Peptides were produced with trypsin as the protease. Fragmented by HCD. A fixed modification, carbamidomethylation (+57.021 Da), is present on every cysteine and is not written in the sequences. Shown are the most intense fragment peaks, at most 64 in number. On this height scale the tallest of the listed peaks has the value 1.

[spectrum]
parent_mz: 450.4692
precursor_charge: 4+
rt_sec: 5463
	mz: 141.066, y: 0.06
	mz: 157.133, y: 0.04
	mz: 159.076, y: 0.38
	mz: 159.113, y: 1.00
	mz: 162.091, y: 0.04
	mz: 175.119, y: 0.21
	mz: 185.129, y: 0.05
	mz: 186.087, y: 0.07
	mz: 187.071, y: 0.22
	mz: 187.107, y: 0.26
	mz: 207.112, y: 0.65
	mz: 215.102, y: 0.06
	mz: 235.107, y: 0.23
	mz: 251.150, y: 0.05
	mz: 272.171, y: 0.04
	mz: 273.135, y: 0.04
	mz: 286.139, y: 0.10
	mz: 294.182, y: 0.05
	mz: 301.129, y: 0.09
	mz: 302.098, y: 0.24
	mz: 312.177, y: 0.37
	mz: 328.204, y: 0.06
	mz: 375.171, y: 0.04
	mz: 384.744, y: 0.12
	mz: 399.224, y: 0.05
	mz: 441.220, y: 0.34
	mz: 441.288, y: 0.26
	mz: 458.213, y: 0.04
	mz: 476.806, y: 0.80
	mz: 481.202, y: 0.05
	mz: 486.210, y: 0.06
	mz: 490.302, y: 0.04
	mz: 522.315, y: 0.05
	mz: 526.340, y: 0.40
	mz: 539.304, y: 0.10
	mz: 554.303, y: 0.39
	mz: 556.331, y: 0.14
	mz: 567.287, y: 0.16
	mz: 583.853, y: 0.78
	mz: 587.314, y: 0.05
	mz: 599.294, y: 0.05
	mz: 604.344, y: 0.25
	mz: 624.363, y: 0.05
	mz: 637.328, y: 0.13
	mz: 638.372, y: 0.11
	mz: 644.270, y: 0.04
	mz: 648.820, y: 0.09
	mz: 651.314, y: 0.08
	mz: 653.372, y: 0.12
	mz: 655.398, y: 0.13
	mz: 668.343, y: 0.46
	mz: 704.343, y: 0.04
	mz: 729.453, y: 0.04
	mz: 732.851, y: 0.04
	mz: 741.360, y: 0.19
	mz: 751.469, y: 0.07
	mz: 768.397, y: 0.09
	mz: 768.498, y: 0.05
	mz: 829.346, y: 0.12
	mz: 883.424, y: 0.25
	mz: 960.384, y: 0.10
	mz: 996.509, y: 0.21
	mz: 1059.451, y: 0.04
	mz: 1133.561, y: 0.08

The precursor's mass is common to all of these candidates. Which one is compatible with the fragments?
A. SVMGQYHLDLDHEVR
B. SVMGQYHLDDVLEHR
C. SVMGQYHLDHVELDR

Best fit: B
Matched b and y fragment ions: 10 for A, 14 for B and 10 for C.

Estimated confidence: near certain, 99%
Fragment assignments: 159.113 is a2, 175.119 is y1, 187.107 is b2, 312.177 is y2, 375.171 is b4, 441.220 is y3, 481.202 is int(HLDD), 486.210 is int(GQYH), 554.303 is y4, 567.287 is y9^2, 648.820 is y10^2, 653.372 is y5, 732.851 is y12-NH3^2, 741.360 is y12^2, 768.397 is y6, 883.424 is y7, 996.509 is y8, 1133.561 is y9